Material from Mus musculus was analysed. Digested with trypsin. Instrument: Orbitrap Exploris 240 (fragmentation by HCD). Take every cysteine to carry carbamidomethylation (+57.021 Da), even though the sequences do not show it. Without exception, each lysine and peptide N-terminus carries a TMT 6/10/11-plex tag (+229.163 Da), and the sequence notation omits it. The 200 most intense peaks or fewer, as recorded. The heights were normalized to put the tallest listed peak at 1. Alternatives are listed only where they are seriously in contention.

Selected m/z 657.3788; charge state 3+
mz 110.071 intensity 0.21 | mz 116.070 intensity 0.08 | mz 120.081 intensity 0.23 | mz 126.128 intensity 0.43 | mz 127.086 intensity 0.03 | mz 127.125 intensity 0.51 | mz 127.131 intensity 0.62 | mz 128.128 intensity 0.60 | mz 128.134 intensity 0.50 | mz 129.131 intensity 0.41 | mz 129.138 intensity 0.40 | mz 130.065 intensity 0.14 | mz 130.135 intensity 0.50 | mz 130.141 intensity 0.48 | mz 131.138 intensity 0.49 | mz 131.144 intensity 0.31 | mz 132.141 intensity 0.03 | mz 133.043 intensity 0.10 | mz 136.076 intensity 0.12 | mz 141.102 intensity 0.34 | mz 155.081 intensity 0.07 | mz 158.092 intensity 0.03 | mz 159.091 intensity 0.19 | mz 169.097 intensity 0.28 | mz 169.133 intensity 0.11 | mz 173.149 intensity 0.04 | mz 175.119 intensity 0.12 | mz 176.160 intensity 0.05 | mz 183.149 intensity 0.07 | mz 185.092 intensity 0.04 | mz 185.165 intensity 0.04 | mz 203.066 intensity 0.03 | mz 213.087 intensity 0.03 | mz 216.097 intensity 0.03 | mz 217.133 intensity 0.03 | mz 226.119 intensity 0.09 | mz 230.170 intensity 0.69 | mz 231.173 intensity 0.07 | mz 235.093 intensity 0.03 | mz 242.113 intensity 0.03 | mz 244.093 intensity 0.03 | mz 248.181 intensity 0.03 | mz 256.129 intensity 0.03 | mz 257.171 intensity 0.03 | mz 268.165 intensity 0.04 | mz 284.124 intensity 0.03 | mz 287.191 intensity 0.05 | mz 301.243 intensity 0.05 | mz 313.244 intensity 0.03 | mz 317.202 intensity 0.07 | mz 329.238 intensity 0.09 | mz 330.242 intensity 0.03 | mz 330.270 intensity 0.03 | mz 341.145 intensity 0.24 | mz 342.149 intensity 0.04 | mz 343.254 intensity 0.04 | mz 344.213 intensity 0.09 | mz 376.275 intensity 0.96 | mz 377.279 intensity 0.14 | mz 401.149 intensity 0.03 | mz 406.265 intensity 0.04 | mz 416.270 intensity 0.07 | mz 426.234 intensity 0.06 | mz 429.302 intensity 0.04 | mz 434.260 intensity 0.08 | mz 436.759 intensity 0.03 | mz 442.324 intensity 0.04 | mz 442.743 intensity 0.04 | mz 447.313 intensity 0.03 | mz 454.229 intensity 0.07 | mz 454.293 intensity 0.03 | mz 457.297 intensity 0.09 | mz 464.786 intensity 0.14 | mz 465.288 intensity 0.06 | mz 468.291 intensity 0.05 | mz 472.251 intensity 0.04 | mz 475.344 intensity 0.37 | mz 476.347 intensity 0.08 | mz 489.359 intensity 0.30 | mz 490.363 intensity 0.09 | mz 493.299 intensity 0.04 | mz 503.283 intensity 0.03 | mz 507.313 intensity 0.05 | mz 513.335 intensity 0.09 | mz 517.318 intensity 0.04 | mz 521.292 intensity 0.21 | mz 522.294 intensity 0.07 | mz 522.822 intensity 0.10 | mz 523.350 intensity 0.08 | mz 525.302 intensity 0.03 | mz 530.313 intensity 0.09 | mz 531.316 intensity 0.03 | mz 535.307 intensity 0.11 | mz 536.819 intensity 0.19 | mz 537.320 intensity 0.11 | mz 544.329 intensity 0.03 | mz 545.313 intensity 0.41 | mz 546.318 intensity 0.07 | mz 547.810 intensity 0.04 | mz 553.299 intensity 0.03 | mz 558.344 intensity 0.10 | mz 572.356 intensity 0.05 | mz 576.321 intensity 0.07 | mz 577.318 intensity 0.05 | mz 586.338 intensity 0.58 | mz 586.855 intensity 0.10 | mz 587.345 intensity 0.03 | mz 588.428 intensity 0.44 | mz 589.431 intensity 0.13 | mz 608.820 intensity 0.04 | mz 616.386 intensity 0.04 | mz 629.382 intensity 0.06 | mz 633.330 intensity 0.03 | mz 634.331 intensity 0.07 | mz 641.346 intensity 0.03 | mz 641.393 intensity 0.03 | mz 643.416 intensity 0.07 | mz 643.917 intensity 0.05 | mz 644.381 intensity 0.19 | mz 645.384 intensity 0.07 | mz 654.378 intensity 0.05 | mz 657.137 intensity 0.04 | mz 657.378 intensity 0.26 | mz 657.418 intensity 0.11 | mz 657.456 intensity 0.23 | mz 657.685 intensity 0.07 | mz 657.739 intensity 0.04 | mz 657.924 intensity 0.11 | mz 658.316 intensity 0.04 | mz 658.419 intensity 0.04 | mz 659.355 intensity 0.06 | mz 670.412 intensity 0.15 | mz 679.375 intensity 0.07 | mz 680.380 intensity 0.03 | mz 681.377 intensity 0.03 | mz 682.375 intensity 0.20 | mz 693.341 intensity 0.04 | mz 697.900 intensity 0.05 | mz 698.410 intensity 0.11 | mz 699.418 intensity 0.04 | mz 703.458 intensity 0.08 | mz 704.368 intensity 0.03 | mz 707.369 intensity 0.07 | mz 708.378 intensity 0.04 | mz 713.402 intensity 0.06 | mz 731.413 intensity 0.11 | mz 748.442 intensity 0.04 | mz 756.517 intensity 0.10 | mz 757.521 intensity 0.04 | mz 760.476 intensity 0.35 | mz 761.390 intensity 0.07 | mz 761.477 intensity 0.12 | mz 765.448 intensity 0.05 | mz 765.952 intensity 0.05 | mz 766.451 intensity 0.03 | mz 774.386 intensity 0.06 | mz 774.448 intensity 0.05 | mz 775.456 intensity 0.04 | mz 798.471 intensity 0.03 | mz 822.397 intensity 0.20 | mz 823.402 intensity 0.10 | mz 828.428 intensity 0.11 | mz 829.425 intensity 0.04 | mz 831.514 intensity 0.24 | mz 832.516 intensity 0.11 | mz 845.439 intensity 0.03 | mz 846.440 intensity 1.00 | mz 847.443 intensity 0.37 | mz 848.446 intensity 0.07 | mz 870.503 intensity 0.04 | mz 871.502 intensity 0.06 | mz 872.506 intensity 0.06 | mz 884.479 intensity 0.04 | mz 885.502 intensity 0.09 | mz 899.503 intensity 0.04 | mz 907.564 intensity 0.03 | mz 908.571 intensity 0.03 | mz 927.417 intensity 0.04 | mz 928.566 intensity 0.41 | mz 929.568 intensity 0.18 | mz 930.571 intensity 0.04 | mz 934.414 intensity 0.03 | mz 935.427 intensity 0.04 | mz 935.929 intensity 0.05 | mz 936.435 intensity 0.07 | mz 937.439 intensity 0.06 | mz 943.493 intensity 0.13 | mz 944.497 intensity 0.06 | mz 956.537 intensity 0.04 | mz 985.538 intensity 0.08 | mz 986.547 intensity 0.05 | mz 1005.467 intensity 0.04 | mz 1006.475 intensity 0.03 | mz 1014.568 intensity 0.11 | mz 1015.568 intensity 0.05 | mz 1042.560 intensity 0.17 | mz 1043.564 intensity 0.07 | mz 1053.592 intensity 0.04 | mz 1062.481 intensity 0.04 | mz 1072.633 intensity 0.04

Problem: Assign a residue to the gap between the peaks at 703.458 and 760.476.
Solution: Between the peaks lies a gap of 57.018, matching glycine (G), for which the residue mass is 57.021.

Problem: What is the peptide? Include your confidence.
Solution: SVEVSDPVPAGDLVK
Conf.: secure, 99%

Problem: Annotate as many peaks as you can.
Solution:
y1: 376.275
y2: 475.344
y3: 588.428
y4: 703.458
y5: 760.476
y6: 831.514
y7: 928.566
y7^2: 464.786
b1: 317.202
b2: 416.270
b3: 545.313
b4: 644.381
b5: 731.413
b6: 846.440
b7: 943.493
b8: 1042.560
b6-H2O: 828.428
a3: 517.318
a4: 616.386
a8: 1014.568
parent^3: 657.378
internal-PAG: 226.119
internal-AGD: 244.093
internal-VPA: 268.165
internal-PAGD: 341.145
internal-PAGDL: 454.229
internal-PAGDLV: 553.299
tag ion: 230.170
reporter: 126.128
reporter: 127.125
reporter: 127.131
reporter: 128.128
reporter: 128.134
reporter: 129.131
reporter: 129.138
reporter: 130.135
reporter: 130.141
reporter: 131.138
reporter: 131.144
reporter M+1: 132.141
tag ion M+1: 231.173
internal-PAGD M+1: 342.149
y1 M+1: 377.279
y7^2 M+1: 465.288
y2 M+1: 476.347
b3 M+1: 546.318
y3 M+1: 589.431
b4 M+1: 645.384
y5 M+1: 761.477
b6-H2O M+1: 829.425
y6 M+1: 832.516
b6 M+1: 847.443
b6 M+2: 848.446
y7 M+1: 929.568
y7 M+2: 930.571
b7 M+1: 944.497
a8 M+1: 1015.568
b8 M+1: 1043.564

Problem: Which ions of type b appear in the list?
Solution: b1, b2, b3, b4, b5, b6, b7 and b8.

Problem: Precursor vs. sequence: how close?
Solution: m/z (calc) = 657.3785; error = +0.4 ppm.